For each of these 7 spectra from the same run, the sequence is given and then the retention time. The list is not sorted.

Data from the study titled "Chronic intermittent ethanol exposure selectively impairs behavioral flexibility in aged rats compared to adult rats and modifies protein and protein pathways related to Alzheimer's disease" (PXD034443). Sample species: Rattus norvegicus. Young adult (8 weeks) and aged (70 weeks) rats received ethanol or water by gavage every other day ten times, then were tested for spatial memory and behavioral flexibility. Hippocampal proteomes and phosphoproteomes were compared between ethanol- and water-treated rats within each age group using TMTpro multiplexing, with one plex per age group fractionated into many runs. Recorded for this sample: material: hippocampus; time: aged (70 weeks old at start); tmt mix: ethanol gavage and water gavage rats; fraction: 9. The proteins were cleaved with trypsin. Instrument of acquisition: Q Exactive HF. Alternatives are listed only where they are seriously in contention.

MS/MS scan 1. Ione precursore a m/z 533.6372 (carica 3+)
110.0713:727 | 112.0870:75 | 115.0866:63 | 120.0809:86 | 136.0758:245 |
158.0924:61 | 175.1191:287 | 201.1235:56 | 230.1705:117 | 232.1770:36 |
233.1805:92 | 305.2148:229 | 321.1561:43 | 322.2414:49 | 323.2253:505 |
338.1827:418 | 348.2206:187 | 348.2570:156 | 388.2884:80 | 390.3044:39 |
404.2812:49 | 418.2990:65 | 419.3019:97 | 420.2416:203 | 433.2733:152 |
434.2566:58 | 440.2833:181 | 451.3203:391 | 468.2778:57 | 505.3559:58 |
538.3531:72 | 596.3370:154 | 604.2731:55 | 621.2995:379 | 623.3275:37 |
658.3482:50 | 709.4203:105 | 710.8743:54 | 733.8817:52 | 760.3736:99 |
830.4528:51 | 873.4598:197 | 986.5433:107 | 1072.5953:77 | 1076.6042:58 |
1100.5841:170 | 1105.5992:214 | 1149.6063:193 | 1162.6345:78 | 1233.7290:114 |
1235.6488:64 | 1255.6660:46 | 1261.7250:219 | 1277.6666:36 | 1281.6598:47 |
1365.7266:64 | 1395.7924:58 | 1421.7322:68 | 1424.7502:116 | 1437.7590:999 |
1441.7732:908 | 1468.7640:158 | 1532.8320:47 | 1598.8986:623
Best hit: (+304.21)-QYLLRPGEYR [near certain, 99%]
Explained peaks: 175.1191 = y1, 338.1827 = y2, 621.2995 = y5, 433.2733 = b1, 596.3370 = b2, 709.4203 = b3, 1261.7250 = b8, 158.0924 = y1-NH3, 321.1561 = y2-NH3, 604.2731 = y5-NH3, 760.3736 = y6-NH3, 873.4598 = y7-NH3, 986.5433 = y8-NH3, 1149.6063 = y9-NH3, 1233.7290 = a8, 1598.8986 = precursor, 112.0870 = R-NH3 immonium, 136.0758 = Y immonium, 305.2148 = intact tag
Elution time: 43.7 minutes

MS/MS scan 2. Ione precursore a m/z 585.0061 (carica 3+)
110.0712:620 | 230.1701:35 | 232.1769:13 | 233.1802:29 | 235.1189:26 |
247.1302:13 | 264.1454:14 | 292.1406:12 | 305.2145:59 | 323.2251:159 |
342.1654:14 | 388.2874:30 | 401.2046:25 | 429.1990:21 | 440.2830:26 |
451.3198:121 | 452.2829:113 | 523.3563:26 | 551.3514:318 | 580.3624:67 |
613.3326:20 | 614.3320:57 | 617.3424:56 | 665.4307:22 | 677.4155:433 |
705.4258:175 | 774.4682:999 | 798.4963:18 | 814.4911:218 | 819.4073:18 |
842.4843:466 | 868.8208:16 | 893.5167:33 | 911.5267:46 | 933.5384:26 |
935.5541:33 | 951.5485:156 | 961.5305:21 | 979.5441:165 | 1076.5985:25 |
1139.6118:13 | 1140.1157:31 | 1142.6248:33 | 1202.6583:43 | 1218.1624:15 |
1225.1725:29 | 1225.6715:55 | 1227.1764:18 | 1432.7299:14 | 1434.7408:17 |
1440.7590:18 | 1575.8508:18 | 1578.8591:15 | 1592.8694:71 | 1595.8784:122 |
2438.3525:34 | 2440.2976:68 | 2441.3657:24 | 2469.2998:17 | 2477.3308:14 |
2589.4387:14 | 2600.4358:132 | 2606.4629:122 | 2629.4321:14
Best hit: (+304.21)-FVPGHHPPEK(+304.21) [near certain, 99%]
Explained peaks: 451.3198 = y1, 580.3624 = y2, 677.4155 = y3, 774.4682 = y4, 911.5267 = y5, 1202.6583 = y8, 452.2829 = b1, 551.3514 = b2, 705.4258 = b4, 842.4843 = b5, 979.5441 = b6, 1076.5985 = b7, 893.5167 = y5-H2O, 961.5305 = b6-H2O, 523.3563 = a2, 814.4911 = a5, 951.5485 = a6, 235.1189 = int(HP), 292.1406 = int(PGH), 429.1990 = int(PGHH), 110.0712 = H immonium, 305.2145 = intact tag
Elution time: 31.8 minutes

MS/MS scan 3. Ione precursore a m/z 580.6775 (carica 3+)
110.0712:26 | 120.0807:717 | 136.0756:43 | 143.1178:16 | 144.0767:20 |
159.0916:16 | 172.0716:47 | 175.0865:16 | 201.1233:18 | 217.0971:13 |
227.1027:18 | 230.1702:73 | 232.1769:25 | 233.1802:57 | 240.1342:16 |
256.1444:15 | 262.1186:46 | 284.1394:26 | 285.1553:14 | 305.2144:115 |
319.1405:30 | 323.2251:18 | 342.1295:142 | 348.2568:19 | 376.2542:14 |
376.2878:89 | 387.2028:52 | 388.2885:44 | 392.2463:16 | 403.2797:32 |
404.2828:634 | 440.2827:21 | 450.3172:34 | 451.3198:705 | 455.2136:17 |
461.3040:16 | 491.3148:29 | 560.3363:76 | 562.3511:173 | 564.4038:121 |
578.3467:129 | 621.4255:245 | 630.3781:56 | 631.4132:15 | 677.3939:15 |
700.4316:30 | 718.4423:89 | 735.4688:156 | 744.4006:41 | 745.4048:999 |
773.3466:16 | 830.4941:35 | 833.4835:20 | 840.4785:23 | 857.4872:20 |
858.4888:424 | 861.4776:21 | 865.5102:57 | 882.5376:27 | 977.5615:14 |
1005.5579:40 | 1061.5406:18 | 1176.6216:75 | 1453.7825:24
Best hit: (+304.21)-VPEDLFNGLK(+304.21) [near certain, 99%]
Explained peaks: 451.3198 = y1, 564.4038 = y2, 621.4255 = y3, 735.4688 = y4, 882.5376 = y5, 404.2828 = b1, 630.3781 = b3, 745.4048 = b4, 858.4888 = b5, 1005.5579 = b6, 1176.6216 = b8, 718.4423 = y4-NH3, 865.5102 = y5-NH3, 840.4785 = b5-H2O, 376.2878 = a1, 830.4941 = a5, 977.5615 = a6, 144.0767 = int(NG-CO), 172.0716 = int(NG), 227.1027 = int(PE), 262.1186 = int(FN), 285.1553 = int(NGL), 319.1405 = int(FNG), 342.1295 = int(PED), 455.2136 = int(PEDL), 120.0807 = F immonium, 305.2144 = intact tag
Elution time: 86.4 minutes

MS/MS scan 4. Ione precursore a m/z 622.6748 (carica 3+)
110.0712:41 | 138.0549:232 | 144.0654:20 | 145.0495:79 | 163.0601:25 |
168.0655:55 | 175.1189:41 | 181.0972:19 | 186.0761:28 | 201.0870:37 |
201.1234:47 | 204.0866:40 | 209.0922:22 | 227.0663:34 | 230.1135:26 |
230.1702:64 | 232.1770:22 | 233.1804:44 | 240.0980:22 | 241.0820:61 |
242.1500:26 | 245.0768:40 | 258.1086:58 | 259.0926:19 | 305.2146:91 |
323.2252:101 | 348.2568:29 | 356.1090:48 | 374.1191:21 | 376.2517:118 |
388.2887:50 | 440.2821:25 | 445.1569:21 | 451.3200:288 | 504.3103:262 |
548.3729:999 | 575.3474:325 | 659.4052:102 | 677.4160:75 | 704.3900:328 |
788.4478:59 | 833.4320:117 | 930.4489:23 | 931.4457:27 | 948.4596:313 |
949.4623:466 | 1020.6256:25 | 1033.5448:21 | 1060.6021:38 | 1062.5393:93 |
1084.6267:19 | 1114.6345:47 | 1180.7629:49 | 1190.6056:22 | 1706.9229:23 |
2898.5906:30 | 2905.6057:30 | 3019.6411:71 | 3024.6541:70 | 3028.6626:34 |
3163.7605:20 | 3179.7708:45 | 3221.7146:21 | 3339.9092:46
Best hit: (+304.21)-AQAEEDLQEPK(+304.21) [near certain, 99%]
Explained peaks: 451.3200 = y1, 548.3729 = y2, 677.4160 = y3, 376.2517 = b1, 504.3103 = b2, 575.3474 = b3, 704.3900 = b4, 833.4320 = b5, 948.4596 = b6, 659.4052 = y3-H2O, 788.4478 = y4-NH3, 930.4489 = b6-H2O, 348.2568 = a1, 201.0870 = int(AE), 227.0663 = int(ED-H2O), 230.1135 = int(QE-CO), 240.0980 = int(QE-H2O), 241.0820 = int(EE-H2O), 242.1500 = int(LQ), 245.0768 = int(ED), 258.1086 = int(QE), 259.0926 = int(EE), 356.1090 = int(EED-H2O), 374.1191 = int(EED), 445.1569 = int(AEED), 305.2146 = intact tag
Elution time: 43.6 minutes

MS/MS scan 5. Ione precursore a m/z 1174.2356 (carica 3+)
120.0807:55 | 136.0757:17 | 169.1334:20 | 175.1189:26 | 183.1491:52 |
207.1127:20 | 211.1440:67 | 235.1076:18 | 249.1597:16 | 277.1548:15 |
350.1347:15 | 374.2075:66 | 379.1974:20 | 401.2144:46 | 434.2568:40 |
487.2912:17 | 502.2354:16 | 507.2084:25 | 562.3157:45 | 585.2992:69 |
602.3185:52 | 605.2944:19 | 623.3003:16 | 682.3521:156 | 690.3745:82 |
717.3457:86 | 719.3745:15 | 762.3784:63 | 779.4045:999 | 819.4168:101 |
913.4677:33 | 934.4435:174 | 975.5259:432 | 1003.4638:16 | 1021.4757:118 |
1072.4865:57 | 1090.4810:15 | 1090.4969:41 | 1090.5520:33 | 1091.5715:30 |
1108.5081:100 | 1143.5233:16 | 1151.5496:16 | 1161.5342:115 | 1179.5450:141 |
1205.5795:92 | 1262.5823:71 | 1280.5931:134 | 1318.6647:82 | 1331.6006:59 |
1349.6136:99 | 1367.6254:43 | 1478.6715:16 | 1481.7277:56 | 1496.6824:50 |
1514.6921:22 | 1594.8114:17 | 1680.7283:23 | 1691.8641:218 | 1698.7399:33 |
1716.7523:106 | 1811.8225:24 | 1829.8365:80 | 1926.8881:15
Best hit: (+304.21)-EQQEDSSATSFSDLPLYLDDPVPPPSPER [near certain, 99%]
Explained peaks: 175.1189 = y1, 401.2144 = y3, 585.2992 = y5, 682.3521 = y6, 779.4045 = y7, 975.5259 = y9, 1090.5520 = y10, 1205.5795 = y11, 1318.6647 = y12, 1481.7277 = y13, 1594.8114 = y14, 1691.8641 = y15, 434.2568 = b1, 562.3157 = b2, 690.3745 = b3, 819.4168 = b4, 934.4435 = b5, 1021.4757 = b6, 1108.5081 = b7, 1179.5450 = b8, 1280.5931 = b9, 1367.6254 = b10, 1514.6921 = b11, 1716.7523 = b13, 1829.8365 = b14, 1926.8881 = b15, 762.3784 = y7-NH3, 1003.4638 = b6-H2O, 1090.4969 = b7-H2O, 1161.5342 = b8-H2O, 1262.5823 = b9-H2O, 1349.6136 = b10-H2O, 1496.6824 = b11-H2O, 1698.7399 = b13-H2O, 1811.8225 = b14-H2O, 1151.5496 = a8, 183.1491 = int(LP-CO), 207.1127 = int(SF-CO), 211.1440 = int(LP), 235.1076 = int(SF), 249.1597 = int(LY-CO), 277.1548 = int(LY), 350.1347 = int(FSD), 374.2075 = int(PLY), 379.1974 = int(PPPS), 487.2912 = int(LPLY), 507.2084 = int(YLDD), 602.3185 = int(PLYLD), 605.2944 = int(PPPSPE), 717.3457 = int(PLYLDD), 120.0807 = F immonium, 136.0757 = Y immonium
Elution time: 92.9 minutes

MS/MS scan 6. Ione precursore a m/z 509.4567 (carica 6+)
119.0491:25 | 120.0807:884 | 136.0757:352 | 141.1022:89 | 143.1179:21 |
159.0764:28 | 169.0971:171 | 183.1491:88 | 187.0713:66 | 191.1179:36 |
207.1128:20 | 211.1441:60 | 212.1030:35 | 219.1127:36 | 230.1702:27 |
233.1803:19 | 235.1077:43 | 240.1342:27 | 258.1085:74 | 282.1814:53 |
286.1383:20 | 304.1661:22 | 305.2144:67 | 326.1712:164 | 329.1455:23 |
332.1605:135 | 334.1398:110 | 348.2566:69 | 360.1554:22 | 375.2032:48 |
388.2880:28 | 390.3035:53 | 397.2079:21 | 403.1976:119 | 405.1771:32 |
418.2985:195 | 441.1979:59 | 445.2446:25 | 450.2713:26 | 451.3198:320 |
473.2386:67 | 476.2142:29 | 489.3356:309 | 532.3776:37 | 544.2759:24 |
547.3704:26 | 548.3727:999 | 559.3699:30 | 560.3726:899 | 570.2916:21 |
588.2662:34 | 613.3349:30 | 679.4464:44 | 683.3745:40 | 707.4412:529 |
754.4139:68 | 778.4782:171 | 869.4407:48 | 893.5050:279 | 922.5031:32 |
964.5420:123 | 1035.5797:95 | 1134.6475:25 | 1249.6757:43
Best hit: (+304.21)-IAAFADAAVDPIDFPLAPAYAVPK(+304.21) [near certain, 99%]
Explained peaks: 451.3198 = y1, 548.3727 = y2, 418.2985 = b1, 489.3356 = b2, 560.3726 = b3, 707.4412 = b4, 778.4782 = b5, 893.5050 = b6, 964.5420 = b7, 1035.5797 = b8, 1134.6475 = b9, 1249.6757 = b10, 390.3035 = a1, 532.3776 = a3, 679.4464 = a4, 141.1022 = int(AP-CO), 159.0764 = int(AD-CO), 169.0971 = int(AP), 183.1491 = int(PI-CO), 187.0713 = int(AD), 191.1179 = int(AF-CO), 207.1128 = int(AY-CO), 211.1441 = int(PI), 219.1127 = int(AF), 235.1077 = int(AY), 240.1342 = int(APA), 258.1085 = int(ADA), 282.1814 = int(PLA), 286.1383 = int(AVD), 326.1712 = int(DPI), 329.1455 = int(ADAA), 332.1605 = int(PAY), 334.1398 = int(FAD), 360.1554 = int(DFP), 403.1976 = int(APAY), 405.1771 = int(AFAD), 441.1979 = int(DPID), 450.2713 = int(PLAPA), 473.2386 = int(PIDF), 570.2916 = int(PIDFP), 613.3349 = int(PLAPAY), 683.3745 = int(PIDFPL), 120.0807 = F immonium, 136.0757 = Y immonium, 305.2144 = intact tag
Elution time: 104.8 minutes

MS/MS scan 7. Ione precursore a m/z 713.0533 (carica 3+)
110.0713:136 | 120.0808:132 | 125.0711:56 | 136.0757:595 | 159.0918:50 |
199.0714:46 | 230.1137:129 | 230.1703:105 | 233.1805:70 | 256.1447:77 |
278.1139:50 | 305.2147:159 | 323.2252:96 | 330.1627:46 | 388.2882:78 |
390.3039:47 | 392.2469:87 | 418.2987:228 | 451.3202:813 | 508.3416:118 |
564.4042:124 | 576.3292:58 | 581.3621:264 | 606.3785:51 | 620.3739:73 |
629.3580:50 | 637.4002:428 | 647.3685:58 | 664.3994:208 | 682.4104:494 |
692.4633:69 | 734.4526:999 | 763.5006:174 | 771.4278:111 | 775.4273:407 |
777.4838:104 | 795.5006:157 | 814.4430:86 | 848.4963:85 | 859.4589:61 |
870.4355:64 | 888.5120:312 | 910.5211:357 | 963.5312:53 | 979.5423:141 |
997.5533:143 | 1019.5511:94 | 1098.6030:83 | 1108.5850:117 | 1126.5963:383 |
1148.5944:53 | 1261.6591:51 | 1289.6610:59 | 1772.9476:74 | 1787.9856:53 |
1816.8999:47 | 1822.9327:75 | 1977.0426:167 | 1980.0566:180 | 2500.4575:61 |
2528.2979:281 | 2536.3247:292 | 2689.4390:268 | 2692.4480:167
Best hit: (+304.21)-LYTIDSEYNPWK(+304.21) [near certain, 99%]
Explained peaks: 451.3202 = y1, 637.4002 = y2, 734.4526 = y3, 848.4963 = y4, 418.2987 = b1, 581.3621 = b2, 682.4104 = b3, 795.5006 = b4, 910.5211 = b5, 997.5533 = b6, 1126.5963 = b7, 1289.6610 = b8, 620.3739 = y2-NH3, 664.3994 = b3-H2O, 777.4838 = b4-H2O, 979.5423 = b6-H2O, 1108.5850 = b7-H2O, 390.3039 = a1, 1098.6030 = a7, 1261.6591 = a8, 278.1139 = int(YN), 136.0757 = Y immonium, 159.0918 = W immonium, 305.2147 = intact tag
Elution time: 84.4 minutes